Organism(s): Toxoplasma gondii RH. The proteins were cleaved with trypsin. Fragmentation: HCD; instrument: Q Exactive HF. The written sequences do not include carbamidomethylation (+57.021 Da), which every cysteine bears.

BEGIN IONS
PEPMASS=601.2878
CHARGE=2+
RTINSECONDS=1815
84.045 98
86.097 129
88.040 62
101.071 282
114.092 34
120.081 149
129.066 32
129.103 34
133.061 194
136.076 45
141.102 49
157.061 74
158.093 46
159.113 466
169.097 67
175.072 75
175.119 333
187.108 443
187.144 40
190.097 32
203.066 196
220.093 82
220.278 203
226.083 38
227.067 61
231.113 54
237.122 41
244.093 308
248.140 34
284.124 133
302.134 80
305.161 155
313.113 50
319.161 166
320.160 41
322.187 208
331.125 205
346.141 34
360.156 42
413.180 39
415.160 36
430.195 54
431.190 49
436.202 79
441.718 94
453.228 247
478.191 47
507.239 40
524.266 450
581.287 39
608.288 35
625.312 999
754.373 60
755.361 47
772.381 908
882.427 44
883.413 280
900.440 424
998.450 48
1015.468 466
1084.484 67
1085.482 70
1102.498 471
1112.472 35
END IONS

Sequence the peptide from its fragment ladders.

Neutral mass 1200.561 Da (precursor m/z 601.2878, 2+).

Take water plus a proton (19.018) as the start and read the y series from the C-terminus:
y1 175.119: +156.101 = R
y2 322.187: +147.068 = F
y3 453.228: +131.041 = M
y4 524.266: +71.038 = A
y5 625.312: +101.046 = T
y6 772.381: +147.069 = F
y7 900.440: +128.059 = Q
y8 1015.468: +115.028 = D
y9 1102.498: +87.030 = S
Last y ion to MH+: 99.07 = V

b series from the N-terminal end, starting value H+ (1.007):
b2 187.108: +186.101 = tentatively S + V, order unknown
b3 302.134: +115.026 = D
b4 430.195: +128.061 = Q

Spectrum assigned to VSDQFTAMFR (calc. 1200.560 Da).

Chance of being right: 0.99
Assignments: y5+ at 625.312; y6+ at 772.381; y9+ at 1102.498; y8+ at 1015.468; a2+ at 159.113; y4+ at 524.266; b2+ at 187.108; y7+ at 900.440; y1+ at 175.119; int. DQ at 244.093; immonium Q at 101.071; y7-NH3+ at 883.413; y3+ at 453.228; y2+ at 322.187; int. SDQ at 331.125; int. SD at 203.066; y2-NH3+ at 305.161; immonium F at 120.081; b3-H2O+ at 284.124; immonium Q-NH3 at 84.045; y7-H2O++ at 441.718; b3+ at 302.134; y3-NH3+ at 436.202; int. SD-CO at 175.072; y9-NH3+ at 1085.482; y9-H2O+ at 1084.484; b2-H2O+ at 169.097; immonium D at 88.040; y6-H2O+ at 754.373; b4+ at 430.195; int. SDQ-H2O at 313.113; y8-NH3+ at 998.450; int. SDQF at 478.191; y6-NH3+ at 755.361; y1-NH3+ at 158.093; y7-H2O+ at 882.427; int. FTA at 320.160; y4-NH3+ at 507.239; y5-NH3+ at 608.288